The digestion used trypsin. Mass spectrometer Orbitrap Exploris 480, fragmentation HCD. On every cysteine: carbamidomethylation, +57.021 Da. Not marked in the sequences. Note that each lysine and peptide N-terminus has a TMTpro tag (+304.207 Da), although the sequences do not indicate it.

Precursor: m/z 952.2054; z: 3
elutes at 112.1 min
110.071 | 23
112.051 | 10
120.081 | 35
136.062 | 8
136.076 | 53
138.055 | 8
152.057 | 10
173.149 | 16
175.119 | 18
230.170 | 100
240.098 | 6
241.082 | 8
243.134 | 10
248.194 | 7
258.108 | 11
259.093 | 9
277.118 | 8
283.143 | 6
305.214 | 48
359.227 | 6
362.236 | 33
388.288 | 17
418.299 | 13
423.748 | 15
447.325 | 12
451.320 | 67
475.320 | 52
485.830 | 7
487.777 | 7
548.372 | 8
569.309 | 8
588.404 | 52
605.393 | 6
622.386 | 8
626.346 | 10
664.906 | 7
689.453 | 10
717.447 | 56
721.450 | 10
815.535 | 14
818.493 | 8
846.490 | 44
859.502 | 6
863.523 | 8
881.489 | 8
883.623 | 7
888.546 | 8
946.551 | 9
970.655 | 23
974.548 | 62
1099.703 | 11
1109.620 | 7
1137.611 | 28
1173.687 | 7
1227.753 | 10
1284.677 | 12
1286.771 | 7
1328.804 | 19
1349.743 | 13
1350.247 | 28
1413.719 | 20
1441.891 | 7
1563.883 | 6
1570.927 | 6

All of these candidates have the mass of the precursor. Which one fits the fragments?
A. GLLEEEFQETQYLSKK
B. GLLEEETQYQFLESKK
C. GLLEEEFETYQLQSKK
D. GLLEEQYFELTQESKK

Select D (GLLEEQYFELTQESKK). Number of matched b and y ions: 9 for A, 10 for B, 9 for C and 21 for D.

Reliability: confident, 99%
Explained peaks: y1 = 451.320; y2 = 883.623; y3 = 970.655; y3(2+) = 485.830; y4 = 1099.703; y5 = 1227.753; y6 = 1328.804; y6(2+) = 664.906; y7 = 1441.891; y7(2+) = 721.450; y8 = 1570.927; y9(2+) = 859.502; b1 = 362.236; b2 = 475.320; b3 = 588.404; b4 = 717.447; b5 = 846.490; b6 = 974.548; b7 = 1137.611; b8 = 1284.677; b9 = 1413.719; a2 = 447.325; a4 = 689.453; a5 = 818.493; a6 = 946.551; a7 = 1109.620; internal EQ-18 = 240.098; internal EE-18 = 241.082; internal LE = 243.134; internal EQ = 258.108; internal EE = 259.093; internal FE = 277.118; imm. F = 120.081; imm. Y = 136.076; intact tag = 305.214